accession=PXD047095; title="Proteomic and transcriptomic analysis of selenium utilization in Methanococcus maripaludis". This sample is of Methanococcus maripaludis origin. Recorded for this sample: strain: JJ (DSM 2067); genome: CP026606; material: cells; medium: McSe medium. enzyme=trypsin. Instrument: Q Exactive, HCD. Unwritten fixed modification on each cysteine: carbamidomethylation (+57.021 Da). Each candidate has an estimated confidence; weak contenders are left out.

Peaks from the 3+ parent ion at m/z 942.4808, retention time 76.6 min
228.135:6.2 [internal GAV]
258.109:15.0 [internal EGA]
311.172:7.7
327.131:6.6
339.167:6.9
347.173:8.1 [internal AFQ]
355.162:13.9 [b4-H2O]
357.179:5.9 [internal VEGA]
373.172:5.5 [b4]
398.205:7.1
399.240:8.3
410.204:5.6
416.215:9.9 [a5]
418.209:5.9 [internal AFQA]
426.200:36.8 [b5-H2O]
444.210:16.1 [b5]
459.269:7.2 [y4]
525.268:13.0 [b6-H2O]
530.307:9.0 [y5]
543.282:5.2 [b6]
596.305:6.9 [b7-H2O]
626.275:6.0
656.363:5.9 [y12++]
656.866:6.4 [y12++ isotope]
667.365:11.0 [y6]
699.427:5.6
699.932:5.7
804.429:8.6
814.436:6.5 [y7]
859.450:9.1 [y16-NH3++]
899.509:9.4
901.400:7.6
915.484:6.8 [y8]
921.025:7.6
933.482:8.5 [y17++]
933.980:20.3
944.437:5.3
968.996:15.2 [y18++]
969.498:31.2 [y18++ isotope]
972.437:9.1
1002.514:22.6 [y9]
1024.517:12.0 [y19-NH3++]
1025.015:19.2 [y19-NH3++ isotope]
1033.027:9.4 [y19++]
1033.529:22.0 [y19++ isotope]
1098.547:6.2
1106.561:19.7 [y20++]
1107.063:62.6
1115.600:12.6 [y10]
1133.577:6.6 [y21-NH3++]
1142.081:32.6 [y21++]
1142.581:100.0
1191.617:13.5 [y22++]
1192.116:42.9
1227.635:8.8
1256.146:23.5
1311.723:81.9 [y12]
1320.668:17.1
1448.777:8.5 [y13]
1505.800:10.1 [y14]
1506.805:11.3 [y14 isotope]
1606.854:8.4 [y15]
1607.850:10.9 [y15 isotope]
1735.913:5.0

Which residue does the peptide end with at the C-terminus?
Residue: arginine (R).

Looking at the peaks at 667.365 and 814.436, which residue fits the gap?
Gap of 147.071 observed, consistent with residue mass 147.068 for phenylalanine (F).

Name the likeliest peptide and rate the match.
1. SVEGAVAFQAMQTGHPVISTFHAANVR | confident